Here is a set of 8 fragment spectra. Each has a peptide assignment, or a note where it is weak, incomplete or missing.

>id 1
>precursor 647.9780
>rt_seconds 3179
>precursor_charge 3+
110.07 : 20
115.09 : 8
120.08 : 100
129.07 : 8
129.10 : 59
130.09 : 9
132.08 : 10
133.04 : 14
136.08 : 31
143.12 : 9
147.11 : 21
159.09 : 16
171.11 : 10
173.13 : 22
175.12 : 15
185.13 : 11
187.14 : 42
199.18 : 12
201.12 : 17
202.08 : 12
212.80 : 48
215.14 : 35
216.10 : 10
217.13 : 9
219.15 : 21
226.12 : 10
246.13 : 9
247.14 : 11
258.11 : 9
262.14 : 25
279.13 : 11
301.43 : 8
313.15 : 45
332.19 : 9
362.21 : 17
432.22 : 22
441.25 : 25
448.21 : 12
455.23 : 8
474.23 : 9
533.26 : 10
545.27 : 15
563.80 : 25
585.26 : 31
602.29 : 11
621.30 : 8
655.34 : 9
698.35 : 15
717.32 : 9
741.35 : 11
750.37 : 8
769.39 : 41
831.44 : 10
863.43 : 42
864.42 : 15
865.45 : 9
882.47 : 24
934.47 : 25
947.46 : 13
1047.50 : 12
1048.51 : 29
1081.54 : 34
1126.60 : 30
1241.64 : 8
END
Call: ISNQEEDPFIAIHADS(fo)K [0.90]
Peak labels: {"110.07": "immonium H", "120.08": "immonium F", "129.10": "y1-H2O", "130.09": "y1-NH3", "147.11": "y1", "173.13": "a2", "201.12": "b2", "262.14": "y2", "332.19": "internal-FIA", "448.21": "y4", "563.80": "y10 2+", "585.26": "y5", "621.30": "y11 2+", "698.35": "y6", "741.35": "y13-H2O 2+", "769.39": "y7", "865.45": "y8-NH3", "882.47": "y8", "1126.60": "y10", "1241.64": "y11"}

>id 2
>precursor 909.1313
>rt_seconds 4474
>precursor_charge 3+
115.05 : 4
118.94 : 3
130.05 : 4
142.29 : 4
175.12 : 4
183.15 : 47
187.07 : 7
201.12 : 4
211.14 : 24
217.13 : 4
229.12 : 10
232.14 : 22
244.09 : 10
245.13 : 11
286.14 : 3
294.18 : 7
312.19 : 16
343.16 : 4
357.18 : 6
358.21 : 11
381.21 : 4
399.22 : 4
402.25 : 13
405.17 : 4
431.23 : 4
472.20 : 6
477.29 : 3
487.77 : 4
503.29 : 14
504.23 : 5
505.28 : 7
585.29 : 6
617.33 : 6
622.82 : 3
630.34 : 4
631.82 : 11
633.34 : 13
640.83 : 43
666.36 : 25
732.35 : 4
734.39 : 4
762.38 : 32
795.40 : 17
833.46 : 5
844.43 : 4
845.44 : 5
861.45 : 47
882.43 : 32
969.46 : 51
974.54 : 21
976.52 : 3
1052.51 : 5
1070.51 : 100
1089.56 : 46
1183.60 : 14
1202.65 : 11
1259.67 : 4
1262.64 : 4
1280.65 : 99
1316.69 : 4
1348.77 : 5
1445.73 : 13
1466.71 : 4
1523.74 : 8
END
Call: PFIFQEVIDLGGEPITSSEYTGIGR [0.99]
Peak labels: {"115.05": "internal-GG", "175.12": "y1", "183.15": "internal-PI-CO", "187.07": "internal-GE", "201.12": "internal-EV-CO", "211.14": "internal-PI", "217.13": "a2", "229.12": "internal-EV", "232.14": "y2", "244.09": "internal-GGE", "245.13": "b2", "286.14": "internal-DLG", "294.18": "internal-PIT-H2O", "312.19": "internal-PIT", "343.16": "internal-DLGG", "357.18": "internal-QEV", "358.21": "b3", "399.22": "internal-IDLG", "402.25": "y4", "477.29": "a4", "503.29": "y5", "505.28": "b4", "631.82": "y12-H2O 2+", "633.34": "b5", "640.83": "y12 2+", "666.36": "y6", "734.39": "a6", "762.38": "b6", "795.40": "y7", "833.46": "a7", "844.43": "b7-NH3", "861.45": "b7", "882.43": "y8", "969.46": "y9", "974.54": "b8", "1052.51": "y10-H2O", "1070.51": "y10", "1089.56": "b9", "1183.60": "y11", "1202.65": "b10", "1259.67": "b11", "1262.64": "y12-H2O", "1280.65": "y12", "1316.69": "b12", "1445.73": "b13", "1466.71": "y14", "1523.74": "y15"}

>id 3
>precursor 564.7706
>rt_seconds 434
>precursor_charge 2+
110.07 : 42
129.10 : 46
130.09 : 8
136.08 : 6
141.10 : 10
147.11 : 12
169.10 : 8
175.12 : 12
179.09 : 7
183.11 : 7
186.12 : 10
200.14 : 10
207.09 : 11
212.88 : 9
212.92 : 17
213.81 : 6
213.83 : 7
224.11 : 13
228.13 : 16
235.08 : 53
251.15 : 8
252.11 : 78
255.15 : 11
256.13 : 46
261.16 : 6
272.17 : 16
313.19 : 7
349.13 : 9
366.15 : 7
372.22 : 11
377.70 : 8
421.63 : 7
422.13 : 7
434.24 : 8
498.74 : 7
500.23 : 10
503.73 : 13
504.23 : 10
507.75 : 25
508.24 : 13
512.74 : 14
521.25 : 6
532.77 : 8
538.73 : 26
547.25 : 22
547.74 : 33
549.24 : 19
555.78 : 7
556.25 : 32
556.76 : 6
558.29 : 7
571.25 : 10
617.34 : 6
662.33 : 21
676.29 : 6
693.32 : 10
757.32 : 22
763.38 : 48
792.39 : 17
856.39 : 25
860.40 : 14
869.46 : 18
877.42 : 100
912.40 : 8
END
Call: SK(cam)VADYM(ox)NK [0.65]; (cam)-SKVADYM(ox)NK [0.25]
Peak labels under the best match: {"129.10": "y1-H2O", "130.09": "y1-NH3", "136.08": "immonium Y", "147.11": "y1", "255.15": "b2-H2O", "256.13": "b2-NH3", "261.16": "y2", "372.22": "b3", "512.74": "y8-NH3 2+", "521.25": "y8 2+", "532.77": "parent-CH4SO 2+", "558.29": "b5", "571.25": "y4", "693.32": "y6-CH4SO", "757.32": "y6", "792.39": "y7-CH4SO", "856.39": "y7"}

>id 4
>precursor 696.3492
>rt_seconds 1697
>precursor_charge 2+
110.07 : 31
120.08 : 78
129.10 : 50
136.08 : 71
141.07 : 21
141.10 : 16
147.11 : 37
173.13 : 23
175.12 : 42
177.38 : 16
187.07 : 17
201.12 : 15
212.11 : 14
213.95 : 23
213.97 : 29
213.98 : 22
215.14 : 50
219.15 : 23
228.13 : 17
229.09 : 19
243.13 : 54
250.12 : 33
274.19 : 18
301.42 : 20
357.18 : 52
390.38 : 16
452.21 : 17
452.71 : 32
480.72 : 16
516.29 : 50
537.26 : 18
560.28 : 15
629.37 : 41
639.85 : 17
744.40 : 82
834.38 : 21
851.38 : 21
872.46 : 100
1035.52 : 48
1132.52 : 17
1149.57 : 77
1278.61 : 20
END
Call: IENYQDINQVR [0.99]
Peak labels: {"136.08": "immonium Y", "175.12": "y1", "215.14": "a2", "228.13": "internal-IN", "243.13": "b2", "274.19": "y2", "357.18": "b3", "516.29": "y4", "629.37": "y5", "744.40": "y6", "872.46": "y7", "1035.52": "y8", "1149.57": "y9", "1278.61": "y10"}

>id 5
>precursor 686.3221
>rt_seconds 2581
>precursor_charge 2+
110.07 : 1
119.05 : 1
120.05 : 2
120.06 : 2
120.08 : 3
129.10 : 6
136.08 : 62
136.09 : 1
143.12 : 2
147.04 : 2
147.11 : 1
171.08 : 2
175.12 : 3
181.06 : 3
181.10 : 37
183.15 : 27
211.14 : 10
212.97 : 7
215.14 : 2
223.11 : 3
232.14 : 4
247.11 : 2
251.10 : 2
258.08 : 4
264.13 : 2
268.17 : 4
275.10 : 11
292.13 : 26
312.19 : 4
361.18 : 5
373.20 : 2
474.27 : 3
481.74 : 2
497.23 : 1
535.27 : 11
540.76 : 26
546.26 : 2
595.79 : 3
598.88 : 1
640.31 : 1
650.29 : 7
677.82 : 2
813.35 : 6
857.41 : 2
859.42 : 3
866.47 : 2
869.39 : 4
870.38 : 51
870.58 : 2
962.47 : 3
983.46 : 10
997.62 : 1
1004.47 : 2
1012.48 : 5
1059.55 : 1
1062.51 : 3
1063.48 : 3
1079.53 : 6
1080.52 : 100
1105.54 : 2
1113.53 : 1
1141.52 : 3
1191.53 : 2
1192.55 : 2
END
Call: YQPIGYN(deam)LC(cam)SR [0.99]
Peak labels: {"136.08": "immonium Y", "175.12": "y1", "183.15": "internal-PI-CO", "211.14": "internal-PI", "264.13": "a2", "268.17": "internal-PIG", "275.10": "b2-NH3", "292.13": "b2", "361.18": "a3", "535.27": "y4", "540.76": "y9 2+", "546.26": "internal-PIGYN(deam)", "595.79": "y10-H2O 2+", "650.29": "y5", "813.35": "y6", "870.38": "y7", "983.46": "y8", "1062.51": "y9-H2O", "1063.48": "y9-NH3", "1080.52": "y9", "1191.53": "y10-NH3"}

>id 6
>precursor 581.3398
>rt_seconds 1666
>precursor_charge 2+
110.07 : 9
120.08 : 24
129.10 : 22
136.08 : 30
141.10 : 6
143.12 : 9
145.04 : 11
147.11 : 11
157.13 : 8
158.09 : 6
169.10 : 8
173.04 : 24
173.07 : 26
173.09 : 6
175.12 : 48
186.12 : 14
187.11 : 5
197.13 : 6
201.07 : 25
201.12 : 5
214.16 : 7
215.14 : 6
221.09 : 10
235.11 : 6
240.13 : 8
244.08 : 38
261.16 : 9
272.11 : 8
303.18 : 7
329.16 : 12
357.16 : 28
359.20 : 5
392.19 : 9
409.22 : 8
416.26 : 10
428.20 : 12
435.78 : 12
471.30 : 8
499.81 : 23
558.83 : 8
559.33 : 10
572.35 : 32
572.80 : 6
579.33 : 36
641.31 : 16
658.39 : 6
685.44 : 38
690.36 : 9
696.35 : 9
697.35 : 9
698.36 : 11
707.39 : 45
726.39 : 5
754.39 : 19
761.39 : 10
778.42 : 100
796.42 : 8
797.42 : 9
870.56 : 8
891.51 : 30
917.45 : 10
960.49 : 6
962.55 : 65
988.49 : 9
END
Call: YGAK(cam)LGNIIR [0.90]
Peak labels: {"136.08": "immonium Y", "158.09": "y1-NH3", "175.12": "y1", "221.09": "b2", "435.78": "y7 2+", "471.30": "y8 2+", "499.81": "y9 2+", "572.35": "y5", "685.44": "y6", "761.39": "b7", "870.56": "y7"}

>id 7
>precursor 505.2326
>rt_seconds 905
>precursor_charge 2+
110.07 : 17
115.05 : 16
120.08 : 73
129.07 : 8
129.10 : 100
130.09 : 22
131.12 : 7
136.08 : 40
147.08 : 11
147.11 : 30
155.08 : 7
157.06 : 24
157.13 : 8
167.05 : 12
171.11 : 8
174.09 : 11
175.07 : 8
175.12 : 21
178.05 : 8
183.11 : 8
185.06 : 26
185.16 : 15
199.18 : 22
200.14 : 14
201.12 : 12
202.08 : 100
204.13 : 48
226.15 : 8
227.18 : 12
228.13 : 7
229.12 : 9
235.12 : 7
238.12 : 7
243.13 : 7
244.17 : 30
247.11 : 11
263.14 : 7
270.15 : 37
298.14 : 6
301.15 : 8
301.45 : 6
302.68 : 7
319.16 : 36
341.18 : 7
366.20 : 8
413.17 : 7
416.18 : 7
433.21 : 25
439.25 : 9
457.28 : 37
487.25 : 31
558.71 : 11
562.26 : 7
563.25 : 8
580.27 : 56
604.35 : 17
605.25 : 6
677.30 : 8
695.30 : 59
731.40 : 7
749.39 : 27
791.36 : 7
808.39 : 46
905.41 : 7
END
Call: SNLDFNDGK [0.99]
Peak labels: {"120.08": "immonium F", "129.10": "y1-H2O", "130.09": "y1-NH3", "147.11": "y1", "174.09": "a2", "185.06": "b2-NH3", "200.14": "internal-NL-CO", "201.12": "internal-LD-CO", "202.08": "b2", "204.13": "y2", "228.13": "internal-NL", "229.12": "internal-LD", "298.14": "b3-NH3", "301.15": "y3-H2O", "319.16": "y3", "413.17": "b4-NH3", "416.18": "y4-NH3", "433.21": "y4", "562.26": "y5-H2O", "563.25": "y5-NH3", "580.27": "y5", "677.30": "y6-H2O", "695.30": "y6", "791.36": "y7-NH3", "808.39": "y7", "905.41": "y8-NH3"}

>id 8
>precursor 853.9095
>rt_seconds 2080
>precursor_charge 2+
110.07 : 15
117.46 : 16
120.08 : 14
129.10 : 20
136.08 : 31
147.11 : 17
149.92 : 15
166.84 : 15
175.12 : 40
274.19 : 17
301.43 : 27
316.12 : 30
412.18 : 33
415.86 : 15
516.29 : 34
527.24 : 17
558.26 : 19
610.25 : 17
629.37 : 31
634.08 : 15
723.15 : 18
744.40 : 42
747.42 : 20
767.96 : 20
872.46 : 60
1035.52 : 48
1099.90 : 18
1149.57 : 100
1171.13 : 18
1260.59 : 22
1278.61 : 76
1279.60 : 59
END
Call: GSGNIENYQDINQVR [0.99]
Peak labels: {"136.08": "immonium Y", "175.12": "y1", "274.19": "y2", "316.12": "b4", "412.18": "b5-NH3", "516.29": "y4", "558.26": "b6", "629.37": "y5", "744.40": "y6", "872.46": "y7", "1035.52": "y8", "1149.57": "y9", "1260.59": "y10-H2O", "1278.61": "y10"}

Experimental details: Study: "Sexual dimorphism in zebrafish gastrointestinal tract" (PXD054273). The sample was prepared from Danio rerio. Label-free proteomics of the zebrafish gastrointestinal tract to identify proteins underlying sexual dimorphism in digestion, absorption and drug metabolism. Cleavage enzyme: trypsin. These are HCD spectra acquired on Q Exactive HF.